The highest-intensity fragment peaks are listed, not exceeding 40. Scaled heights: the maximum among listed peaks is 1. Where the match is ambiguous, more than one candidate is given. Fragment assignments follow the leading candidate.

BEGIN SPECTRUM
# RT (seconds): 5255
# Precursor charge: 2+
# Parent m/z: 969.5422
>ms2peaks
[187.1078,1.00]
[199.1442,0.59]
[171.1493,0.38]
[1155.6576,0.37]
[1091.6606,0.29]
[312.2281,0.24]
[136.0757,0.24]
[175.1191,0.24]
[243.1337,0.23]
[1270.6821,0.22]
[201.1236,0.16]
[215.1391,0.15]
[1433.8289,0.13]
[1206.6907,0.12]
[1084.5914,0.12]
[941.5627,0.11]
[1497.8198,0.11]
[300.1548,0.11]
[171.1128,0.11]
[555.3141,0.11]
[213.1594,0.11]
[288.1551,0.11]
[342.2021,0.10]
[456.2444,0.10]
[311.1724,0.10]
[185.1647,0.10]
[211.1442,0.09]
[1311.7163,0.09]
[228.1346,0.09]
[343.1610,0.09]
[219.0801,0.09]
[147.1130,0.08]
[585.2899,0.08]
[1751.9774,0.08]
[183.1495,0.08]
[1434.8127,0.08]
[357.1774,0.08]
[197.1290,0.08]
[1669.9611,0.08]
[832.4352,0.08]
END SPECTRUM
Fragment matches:
* 187.1078 = y2+
* 199.1442 = b2+
* 171.1493 = a2+
* 1155.6576 = y11+
* 1091.6606 = y11-CH4SO+
* 312.2281 = b3+
* 243.1337 = LE internal
* 1270.6821 = y12+
* 215.1391 = LE-CO internal
* 1206.6907 = y12-CH4SO+
* 1497.8198 = y15+
* 300.1548 = LEG internal
* 171.1128 = GI internal
* 555.3141 = b6+
* 213.1594 = VL internal
* 288.1551 = y3+
* 342.2021 = VLE internal
* 185.1647 = VL-CO internal
* 211.1442 = PI internal
* 228.1346 = GGI internal
* 343.1610 = GGID internal
* 219.0801 = M[Oxidation]A internal
* 1751.9774 = b17+
* 183.1495 = PI-CO internal
* 357.1774 = LEGG internal
* 832.4352 = y8+
Top hit: VVLEGGIDPILRGLM[Oxidation]ATPA (0.98)
Mods: oxidation on M15; Mass error: +2.2 ppm; Protein: Myeloperoxidase (MPO, P05164); Protein positions: 537-555; Organism: Homo sapiens; Cleavage: one end was not made by the enzyme

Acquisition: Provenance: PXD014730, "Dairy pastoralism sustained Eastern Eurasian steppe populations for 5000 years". Sampled organism(s): Homo sapiens. Ancient dental calculus from individuals at archaeological sites in the Eastern Eurasian steppe was analysed by shotgun proteomics to detect dietary milk proteins. The aim was to date the onset of ruminant and horse dairying across about 5000 years. Recorded for this sample: material: dental calculus; extract: demineralized, SP3 protein extraction. The peptides come from proteins digested with trypsin. Spectra from Q Exactive.